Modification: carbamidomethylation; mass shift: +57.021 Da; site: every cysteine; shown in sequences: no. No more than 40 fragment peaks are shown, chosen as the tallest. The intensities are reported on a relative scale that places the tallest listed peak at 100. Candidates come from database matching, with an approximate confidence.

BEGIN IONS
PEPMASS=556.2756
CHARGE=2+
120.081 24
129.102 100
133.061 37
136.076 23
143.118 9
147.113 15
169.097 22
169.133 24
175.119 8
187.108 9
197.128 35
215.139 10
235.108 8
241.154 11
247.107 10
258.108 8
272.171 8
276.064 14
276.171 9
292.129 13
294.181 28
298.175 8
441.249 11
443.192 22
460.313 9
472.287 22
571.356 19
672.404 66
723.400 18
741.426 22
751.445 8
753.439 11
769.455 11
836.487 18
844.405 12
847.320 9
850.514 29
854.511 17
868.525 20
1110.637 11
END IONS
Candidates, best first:
- DCLTQLYAK [90%]
Mods: only the fixed ones
Molecular formula: C48H78N12O16S
Precursor mass error: -1.2 ppm
Cleavages seen: 3 of 8
Residues the ladder does not order: D1-C2, T4-A8
Marked peaks: 147.113 (y1); 723.400 (y6); 836.487 (y7); 276.064 (b2); 129.102 (y1-H2O); 136.076 (immonium Y)

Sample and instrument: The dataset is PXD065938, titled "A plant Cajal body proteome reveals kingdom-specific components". Biological source: Nicotiana benthamiana. Sample details: material: leaf nuclear fractions and isolated Cajal bodies; extract: fluorescence-activated sorted nuclei and particles, crosslink reversed; method: label-free, Orbitrap Exploris 480, top20 HCD; pooled peak list. Proteins were proteolysed with trypsin. The peak lists were processed by MaxQuant, which moves fragments of known charge to their 1+ m/z.